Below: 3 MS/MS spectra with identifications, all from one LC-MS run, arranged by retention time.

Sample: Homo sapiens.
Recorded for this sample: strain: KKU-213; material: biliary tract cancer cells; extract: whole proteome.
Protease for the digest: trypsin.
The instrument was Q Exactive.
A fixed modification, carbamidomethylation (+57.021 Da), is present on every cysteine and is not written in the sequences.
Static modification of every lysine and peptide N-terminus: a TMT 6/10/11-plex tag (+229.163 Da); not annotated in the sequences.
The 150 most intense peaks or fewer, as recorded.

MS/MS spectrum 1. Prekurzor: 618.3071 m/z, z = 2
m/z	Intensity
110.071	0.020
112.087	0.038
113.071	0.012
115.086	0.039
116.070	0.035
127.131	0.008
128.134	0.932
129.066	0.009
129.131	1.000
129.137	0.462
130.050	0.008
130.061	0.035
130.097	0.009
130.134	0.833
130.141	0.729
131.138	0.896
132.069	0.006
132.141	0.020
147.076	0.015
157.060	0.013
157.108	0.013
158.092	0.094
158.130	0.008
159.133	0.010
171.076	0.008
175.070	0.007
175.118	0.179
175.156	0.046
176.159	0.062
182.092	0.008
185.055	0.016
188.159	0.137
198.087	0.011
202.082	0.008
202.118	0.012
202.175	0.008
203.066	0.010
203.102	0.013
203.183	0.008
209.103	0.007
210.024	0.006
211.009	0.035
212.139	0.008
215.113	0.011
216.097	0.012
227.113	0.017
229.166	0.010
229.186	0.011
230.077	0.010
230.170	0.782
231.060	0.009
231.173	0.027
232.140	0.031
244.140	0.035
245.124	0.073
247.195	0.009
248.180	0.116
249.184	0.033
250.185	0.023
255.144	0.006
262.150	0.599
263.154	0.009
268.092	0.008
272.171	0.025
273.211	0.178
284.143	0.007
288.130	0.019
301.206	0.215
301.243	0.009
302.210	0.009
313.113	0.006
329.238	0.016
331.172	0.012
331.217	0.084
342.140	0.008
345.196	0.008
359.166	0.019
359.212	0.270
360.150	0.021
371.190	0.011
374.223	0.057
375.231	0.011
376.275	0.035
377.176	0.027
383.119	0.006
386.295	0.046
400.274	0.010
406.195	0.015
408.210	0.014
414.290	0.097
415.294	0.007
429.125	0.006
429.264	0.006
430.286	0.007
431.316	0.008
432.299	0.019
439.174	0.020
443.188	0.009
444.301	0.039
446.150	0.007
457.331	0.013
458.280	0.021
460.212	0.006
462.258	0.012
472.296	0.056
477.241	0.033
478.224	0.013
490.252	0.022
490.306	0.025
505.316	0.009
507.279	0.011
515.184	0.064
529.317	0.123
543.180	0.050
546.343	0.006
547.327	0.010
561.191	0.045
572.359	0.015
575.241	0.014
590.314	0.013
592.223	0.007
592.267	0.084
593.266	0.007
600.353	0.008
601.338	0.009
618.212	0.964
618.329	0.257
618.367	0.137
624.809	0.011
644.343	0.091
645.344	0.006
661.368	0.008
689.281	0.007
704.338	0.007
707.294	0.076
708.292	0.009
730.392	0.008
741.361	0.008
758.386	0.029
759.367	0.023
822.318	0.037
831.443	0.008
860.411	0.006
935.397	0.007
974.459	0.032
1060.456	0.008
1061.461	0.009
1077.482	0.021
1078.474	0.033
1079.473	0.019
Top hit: VEADN[Deamidated]NTSR, good or VEADNN[Deamidated]TSR, speculative
Modified residues: deamidation on N5
Precursor error: +0.3 ppm
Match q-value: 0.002
Fragment matches, taking the likeliest candidate: 175.118 (y1), 262.150 (y2), 477.241 (y4), 592.267 (y5), 707.294 (y6), 329.238 (b1), 458.280 (b2), 529.317 (b3), 644.343 (b4), 759.367 (b5), 974.459 (b7), 157.108 (y1-H2O), 158.092 (y1-NH3), 244.140 (y2-H2O), 245.124 (y2-NH3), 460.212 (y4-NH3), 575.241 (y5-NH3), 689.281 (y6-H2O), 741.361 (b5-H2O), 301.243 (a1), 430.286 (a2), 446.150 (int(DN[Deamidated]NT)), 112.087 (immonium R-NH3), 230.170 (whole tag), 127.131 (reporter), 128.134 (reporter), 129.131 (reporter), 129.137 (reporter), 130.134 (reporter), 130.141 (reporter), 131.138 (reporter), 132.141 (reporter M+1), 231.173 (whole tag M+1), 263.154 (y2 M+1), 593.266 (y5 M+1), 645.344 (b4 M+1), 708.292 (y6 M+1)

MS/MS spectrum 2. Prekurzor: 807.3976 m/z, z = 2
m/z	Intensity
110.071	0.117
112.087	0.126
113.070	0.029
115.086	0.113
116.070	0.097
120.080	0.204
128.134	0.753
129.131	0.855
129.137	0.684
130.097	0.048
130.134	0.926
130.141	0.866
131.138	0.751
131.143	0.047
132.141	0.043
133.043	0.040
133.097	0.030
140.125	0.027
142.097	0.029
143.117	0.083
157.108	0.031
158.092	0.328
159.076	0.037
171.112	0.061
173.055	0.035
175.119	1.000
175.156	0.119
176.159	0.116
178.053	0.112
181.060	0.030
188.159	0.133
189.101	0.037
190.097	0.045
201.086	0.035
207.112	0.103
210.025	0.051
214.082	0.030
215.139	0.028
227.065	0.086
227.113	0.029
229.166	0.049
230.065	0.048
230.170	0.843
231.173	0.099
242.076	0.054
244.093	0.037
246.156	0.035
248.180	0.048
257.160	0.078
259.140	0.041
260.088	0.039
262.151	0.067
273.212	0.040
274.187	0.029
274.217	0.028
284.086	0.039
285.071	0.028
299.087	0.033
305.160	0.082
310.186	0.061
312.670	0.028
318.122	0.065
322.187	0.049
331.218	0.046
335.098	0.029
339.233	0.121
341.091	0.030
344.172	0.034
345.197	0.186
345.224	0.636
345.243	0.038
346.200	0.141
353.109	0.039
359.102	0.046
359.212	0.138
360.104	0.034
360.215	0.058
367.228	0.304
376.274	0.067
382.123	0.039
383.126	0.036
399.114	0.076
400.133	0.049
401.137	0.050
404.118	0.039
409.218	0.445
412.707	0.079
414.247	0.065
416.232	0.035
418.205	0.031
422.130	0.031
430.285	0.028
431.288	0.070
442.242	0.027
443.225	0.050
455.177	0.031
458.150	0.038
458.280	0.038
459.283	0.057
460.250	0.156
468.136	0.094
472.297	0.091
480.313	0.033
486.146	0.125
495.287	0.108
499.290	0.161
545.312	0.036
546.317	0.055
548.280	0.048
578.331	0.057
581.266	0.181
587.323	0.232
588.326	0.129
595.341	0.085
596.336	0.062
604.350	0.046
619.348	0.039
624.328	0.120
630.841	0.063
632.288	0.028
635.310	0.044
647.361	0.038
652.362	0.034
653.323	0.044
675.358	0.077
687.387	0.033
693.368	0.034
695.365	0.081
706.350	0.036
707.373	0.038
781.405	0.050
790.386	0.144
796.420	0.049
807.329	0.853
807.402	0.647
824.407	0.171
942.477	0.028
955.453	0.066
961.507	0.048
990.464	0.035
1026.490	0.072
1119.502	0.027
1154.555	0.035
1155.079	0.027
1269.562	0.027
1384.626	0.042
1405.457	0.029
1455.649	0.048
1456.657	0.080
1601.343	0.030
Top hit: HQEAEMAQN[Deamidated]AVR, firm
Modified residues: deamidation on N9
Precursor error: -1.5 ppm
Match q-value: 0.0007
Fragment matches: 175.119 (y1), 274.187 (y2), 345.224 (y3), 460.250 (y4), 790.386 (y7), 990.464 (y9), 1119.502 (y10), 367.228 (b1), 495.287 (b2), 624.328 (b3), 695.365 (b4), 824.407 (b5), 955.453 (b6), 1026.490 (b7), 1269.562 (b9), 157.108 (y1-H2O), 158.092 (y1-NH3), 257.160 (y2-NH3), 442.242 (y4-H2O), 443.225 (y4-NH3), 339.233 (a1), 596.336 (a3), 807.402 (p^2), 110.071 (immonium H), 112.087 (immonium R-NH3), 230.170 (whole tag), 128.134 (reporter), 129.131 (reporter), 129.137 (reporter), 130.134 (reporter), 130.141 (reporter), 131.138 (reporter), 131.143 (reporter), 132.141 (reporter M+1), 231.173 (whole tag M+1)

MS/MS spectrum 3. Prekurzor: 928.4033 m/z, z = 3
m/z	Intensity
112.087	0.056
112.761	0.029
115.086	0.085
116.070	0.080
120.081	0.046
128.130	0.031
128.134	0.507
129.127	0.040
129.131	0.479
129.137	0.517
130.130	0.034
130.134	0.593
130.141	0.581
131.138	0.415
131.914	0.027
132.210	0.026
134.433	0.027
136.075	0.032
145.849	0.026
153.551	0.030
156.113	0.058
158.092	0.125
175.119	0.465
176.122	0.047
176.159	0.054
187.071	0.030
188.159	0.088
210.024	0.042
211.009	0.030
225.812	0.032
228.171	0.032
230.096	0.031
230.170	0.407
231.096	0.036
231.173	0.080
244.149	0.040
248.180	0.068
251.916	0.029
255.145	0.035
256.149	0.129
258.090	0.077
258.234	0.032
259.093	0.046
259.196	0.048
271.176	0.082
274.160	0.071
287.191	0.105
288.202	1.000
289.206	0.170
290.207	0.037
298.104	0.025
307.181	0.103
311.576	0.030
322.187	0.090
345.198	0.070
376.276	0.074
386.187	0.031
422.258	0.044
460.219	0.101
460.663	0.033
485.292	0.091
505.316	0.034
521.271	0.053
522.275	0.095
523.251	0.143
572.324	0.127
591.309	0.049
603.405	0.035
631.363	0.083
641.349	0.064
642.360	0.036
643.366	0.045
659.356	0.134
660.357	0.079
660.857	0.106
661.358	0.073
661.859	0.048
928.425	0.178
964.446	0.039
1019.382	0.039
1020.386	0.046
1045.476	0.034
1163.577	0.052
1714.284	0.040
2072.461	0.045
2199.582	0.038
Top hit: GPTSSPCEEEGDEGEEDRTSDLR selected as M+2, good
Modified residues: only the fixed ones
Fragment matches: 175.119 (y1), 288.202 (y2), 591.309 (y5), 287.191 (b1), 485.292 (b3), 572.324 (b4), 659.356 (b5), 1045.476 (b8), 158.092 (y1-NH3), 271.176 (y2-NH3), 641.349 (b5-H2O), 259.196 (a1), 631.363 (a5), 187.071 (int(EG)), 230.096 (int(PC-CO)), 231.096 (int(EE-CO)), 258.090 (int(PC)), 259.093 (int(EE)), 112.087 (immonium R-NH3), 230.170 (whole tag), 128.130 (reporter), 128.134 (reporter), 129.127 (reporter), 129.131 (reporter), 129.137 (reporter), 130.130 (reporter), 130.134 (reporter), 130.141 (reporter), 131.138 (reporter), 176.122 (y1 M+1), 231.173 (whole tag M+1), 289.206 (y2 M+1), 290.207 (y2 M+2), 660.357 (b5 M+1), 661.358 (b5 M+2)